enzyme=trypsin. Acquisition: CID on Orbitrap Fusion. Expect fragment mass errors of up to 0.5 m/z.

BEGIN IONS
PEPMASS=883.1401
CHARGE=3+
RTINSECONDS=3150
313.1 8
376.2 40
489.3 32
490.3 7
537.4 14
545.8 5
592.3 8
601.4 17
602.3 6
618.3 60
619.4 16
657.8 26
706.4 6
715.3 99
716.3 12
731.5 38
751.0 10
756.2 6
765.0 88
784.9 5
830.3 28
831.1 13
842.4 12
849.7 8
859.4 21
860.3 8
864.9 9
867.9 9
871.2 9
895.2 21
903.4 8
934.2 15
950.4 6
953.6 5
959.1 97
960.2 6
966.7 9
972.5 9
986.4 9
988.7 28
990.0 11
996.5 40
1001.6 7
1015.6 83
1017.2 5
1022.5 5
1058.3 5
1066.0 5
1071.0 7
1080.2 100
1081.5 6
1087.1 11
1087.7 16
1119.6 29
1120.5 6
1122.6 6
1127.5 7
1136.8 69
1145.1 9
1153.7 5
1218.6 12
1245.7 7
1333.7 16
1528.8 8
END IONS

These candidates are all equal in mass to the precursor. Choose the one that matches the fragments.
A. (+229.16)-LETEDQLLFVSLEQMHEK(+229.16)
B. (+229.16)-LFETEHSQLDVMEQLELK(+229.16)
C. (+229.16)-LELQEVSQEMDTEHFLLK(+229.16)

Result: B, (+229.16)-LFETEHSQLDVMEQLELK(+229.16). Matched b and y ions stand at 3 for A, 24 for B and 9 for C.

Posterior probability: 0.99
Interpreted peaks: 376.2 y1 | 489.3 y2 | 490.3 b2 | 537.4 b7^2+ | 618.3 y3 | 619.4 y3 isotope | 657.8 b9^2+ | 706.4 b10-H2O^2+ | 715.3 b10^2+ | 731.5 y4 | 765.0 b11^2+ | 830.3 b12^2+ | 859.4 y5 | 860.3 y5 isotope | 895.2 b13^2+ | 959.1 b14^2+ | 986.4 b6 | 988.7 y6 | 1015.6 b15^2+ | 1080.2 b16^2+ | 1119.6 y7 | 1120.5 y7 isotope | 1127.5 b17-H2O^2+ | 1136.8 b17^2+ | 1218.6 y8 | 1333.7 y9 | 1528.8 b11